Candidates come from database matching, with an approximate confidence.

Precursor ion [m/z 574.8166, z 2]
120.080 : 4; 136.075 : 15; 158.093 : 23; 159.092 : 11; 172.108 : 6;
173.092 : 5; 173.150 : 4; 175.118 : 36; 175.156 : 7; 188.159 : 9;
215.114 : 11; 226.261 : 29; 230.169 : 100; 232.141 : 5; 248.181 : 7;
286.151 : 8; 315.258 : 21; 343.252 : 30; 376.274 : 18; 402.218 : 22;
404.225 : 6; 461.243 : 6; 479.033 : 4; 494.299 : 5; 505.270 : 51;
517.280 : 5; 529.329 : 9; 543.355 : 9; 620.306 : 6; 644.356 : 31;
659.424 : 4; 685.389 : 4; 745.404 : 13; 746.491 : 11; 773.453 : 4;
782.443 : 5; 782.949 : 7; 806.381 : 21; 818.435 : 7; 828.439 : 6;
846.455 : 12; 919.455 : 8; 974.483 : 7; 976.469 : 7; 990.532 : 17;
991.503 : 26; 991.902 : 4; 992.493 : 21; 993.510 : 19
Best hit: [TMT6plex]-IWDTTAGR, 0.99
Mods: a TMT 6/10/11-plex tag on the N-terminus; Matched intensity: 57%; Cleavages seen: 7 of 7; From protein: Notchless protein homolog 1 (NLE1, Q9NVX2); Species: Homo sapiens
Ion assignments:
- 158.093: y1-NH3
- 159.092: imm. W
- 173.092: int(TA)
- 175.118: y1
- 215.114: y2-NH3
- 230.169: whole tag
- 232.141: y2
- 286.151: y3-NH3
- 315.258: a1
- 343.252: b1
- 404.225: y4
- 505.270: y5
- 529.329: b2
- 620.306: y6
- 644.356: b3
- 745.404: b4
- 806.381: y7
- 828.439: b5-H2O
- 846.455: b5

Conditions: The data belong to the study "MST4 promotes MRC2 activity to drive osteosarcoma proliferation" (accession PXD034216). Sample from Homo sapiens. Sample conditions: strain: SaOS-2; material: osteosarcoma cells; tmt mix: MST4 overexpression and empty vector control, three replicates each. enzyme=trypsin. Setup: Orbitrap Fusion, HCD.